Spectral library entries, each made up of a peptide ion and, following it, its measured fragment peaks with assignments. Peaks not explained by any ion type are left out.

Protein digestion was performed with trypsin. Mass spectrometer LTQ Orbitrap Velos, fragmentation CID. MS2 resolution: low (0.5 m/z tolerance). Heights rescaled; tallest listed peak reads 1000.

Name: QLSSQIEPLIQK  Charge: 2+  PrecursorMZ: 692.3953
Peak: 225.17 / 34 [b2-NH3]
Peak: 242.16 / 49 [b2]
Peak: 257.13 / 46 [y2-H2O]
Peak: 258.14 / 78 [y2-NH3]
Peak: 275.12 / 86 [y2]
Peak: 311.18 / 43 [b3-H2O]
Peak: 312.13 / 73 [b3-NH3]
Peak: 329.19 / 40 [b3]
Peak: 388.23 / 81 [y3]
Peak: 399.23 / 36 [b4-NH3]
Peak: 416.34 / 41 [b4]
Peak: 501.46 / 40 [y4]
Peak: 526.30 / 84 [b5-H2O]
Peak: 527.24 / 212 [b5-NH3]
Peak: 544.32 / 67 [b5]
Peak: 581.45 / 61 [y5-NH3]
Peak: 598.39 / 1000 [y5]
Peak: 599.48 / 370 [y5 M+1]
Peak: 639.42 / 135 [b6-H2O]
Peak: 640.37 / 308 [b6-NH3]
Peak: 641.44 / 75 [b6-NH3 M+1]
Peak: 709.43 / 238 [y6-H2O]
Peak: 727.44 / 688 [y6]
Peak: 728.44 / 194 [y6 M+1]
Peak: 768.40 / 335 [b7-H2O]
Peak: 786.36 / 100 [b7]
Peak: 840.52 / 586 [y7]
Peak: 841.52 / 193 [y7 M+1]
Peak: 883.56 / 38 [b8]
Peak: 951.52 / 47 [y8-NH3]
Peak: 968.55 / 120 [y8]
Peak: 969.63 / 50 [y8 M+1]
Peak: 978.49 / 124 [b9-H2O]
Peak: 979.59 / 86 [b9-H2O M+1]
Peak: 996.63 / 45 [b9]
Peak: 1055.74 / 116 [y9]
Peak: 1056.64 / 71 [y9 M+1]
Peak: 1091.63 / 168 [b10-H2O]
Peak: 1109.66 / 57 [b10]
Peak: 1142.65 / 408 [y10]
Peak: 1143.63 / 173 [y10 M+1]
Peak: 1219.71 / 77 [b11-H2O]
Peak: 1220.70 / 84 [b11-NH3]
Match confidence: very high

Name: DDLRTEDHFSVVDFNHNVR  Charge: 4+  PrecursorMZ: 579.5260
Peak: 388.29 / 306 [y3]
Peak: 393.91 / 665 [y6^2+]
Peak: 491.98 / 729 [b8^2+]
Peak: 525.35 / 541 [y4]
Peak: 526.41 / 131 [y4 M+1]
Peak: 529.60 / 365 [y13^3+]
Peak: 594.02 / 639 [y10^2+]
Peak: 608.99 / 190 [b10^2+]
Peak: 639.50 / 192 [y5]
Peak: 649.60 / 248 [b11-H2O^2+]
Peak: 667.64 / 654 [y11^2+]
Peak: 730.46 / 163 [b6]
Peak: 756.57 / 254 [b13-H2O^2+]
Peak: 765.62 / 1000 [b13^2+]
Peak: 786.55 / 107 [y6]
Peak: 845.54 / 238 [b7]
Peak: 846.56 / 107 [b7 M+1]
Peak: 896.39 / 240 [b15^2+]
Peak: 901.56 / 181 [y7]
Peak: 902.62 / 80 [y7 M+1]
Peak: 982.56 / 154 [b8]
Peak: 1000.64 / 100 [y8]
Match confidence: very high

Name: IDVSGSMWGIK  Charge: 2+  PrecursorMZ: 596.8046
Peak: 201.12 / 44 [a2]
Peak: 229.07 / 176 [b2]
Peak: 317.21 / 60 [y3]
Peak: 328.24 / 103 [b3]
Peak: 397.15 / 78 [b4-H2O]
Peak: 415.23 / 79 [b4]
Peak: 416.24 / 16 [b4 M+1]
Peak: 472.25 / 31 [b5]
Peak: 482.89 / 233 [y9^2+]
Peak: 503.36 / 113 [y4]
Peak: 504.34 / 24 [y4 M+1]
Peak: 634.35 / 103 [y5]
Peak: 635.32 / 27 [y5 M+1]
Peak: 690.41 / 27 [b7]
Peak: 721.44 / 167 [y6]
Peak: 722.49 / 40 [y6 M+1]
Peak: 760.41 / 24 [y7-H2O]
Peak: 778.42 / 728 [y7]
Peak: 779.43 / 178 [y7 M+1]
Peak: 847.47 / 68 [y8-H2O]
Peak: 865.46 / 1000 [y8]
Peak: 866.44 / 240 [y8 M+1]
Peak: 876.49 / 36 [b8]
Peak: 946.52 / 42 [y9-H2O]
Peak: 947.57 / 18 [y9-H2O M+1]
Peak: 964.55 / 604 [y9]
Peak: 965.56 / 198 [y9 M+1]
Peak: 1028.55 / 33 [b10-H2O]
Peak: 1029.61 / 13 [b10-H2O M+1]
Peak: 1046.55 / 74 [b10]
Peak: 1047.57 / 41 [b10 M+1]
Peak: 1061.48 / 23 [y10-H2O]
Peak: 1079.58 / 157 [y10]
Peak: 1080.58 / 46 [y10 M+1]
Match confidence: very high